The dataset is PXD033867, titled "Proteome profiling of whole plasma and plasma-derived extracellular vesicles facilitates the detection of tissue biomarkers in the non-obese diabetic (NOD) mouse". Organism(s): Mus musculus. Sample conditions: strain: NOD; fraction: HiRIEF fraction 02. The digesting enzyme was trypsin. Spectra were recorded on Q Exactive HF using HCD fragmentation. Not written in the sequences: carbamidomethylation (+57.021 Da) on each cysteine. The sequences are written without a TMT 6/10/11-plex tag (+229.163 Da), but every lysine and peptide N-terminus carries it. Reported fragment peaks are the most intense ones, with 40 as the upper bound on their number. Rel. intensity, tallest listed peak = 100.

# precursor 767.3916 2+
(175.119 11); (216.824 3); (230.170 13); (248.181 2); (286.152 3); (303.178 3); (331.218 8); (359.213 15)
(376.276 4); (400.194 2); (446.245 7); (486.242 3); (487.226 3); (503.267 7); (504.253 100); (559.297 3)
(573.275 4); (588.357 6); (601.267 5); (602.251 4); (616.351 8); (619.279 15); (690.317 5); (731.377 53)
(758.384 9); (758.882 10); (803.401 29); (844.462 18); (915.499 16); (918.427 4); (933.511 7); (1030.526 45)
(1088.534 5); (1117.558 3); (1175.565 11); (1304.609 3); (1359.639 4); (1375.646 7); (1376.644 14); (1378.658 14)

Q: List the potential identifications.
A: ESGIDLADSNQR
Confidence in the match: 99%

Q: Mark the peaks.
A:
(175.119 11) y1; (216.824 3) ?; (230.170 13) intact tag; (248.181 2) ?; (286.152 3) y2-NH3; (303.178 3) y2; (331.218 8) a1; (359.213 15) b1
(376.276 4) ?; (400.194 2) y3-NH3; (446.245 7) b2; (486.242 3) y4-H2O; (487.226 3) y4-NH3; (503.267 7) b3; (504.253 100) y4; (559.297 3) ?
(573.275 4) ?; (588.357 6) a4; (601.267 5) y5-H2O; (602.251 4) y5-NH3; (616.351 8) b4; (619.279 15) y5; (690.317 5) y6; (731.377 53) b5
(758.384 9) prec-H2O 2+; (758.882 10) prec-NH3 2+; (803.401 29) y7; (844.462 18) b6; (915.499 16) b7; (918.427 4) y8; (933.511 7) ?; (1030.526 45) b8
(1088.534 5) y10; (1117.558 3) b9; (1175.565 11) y11; (1304.609 3) ?; (1359.639 4) ?; (1375.646 7) ?; (1376.644 14) ?; (1378.658 14) ?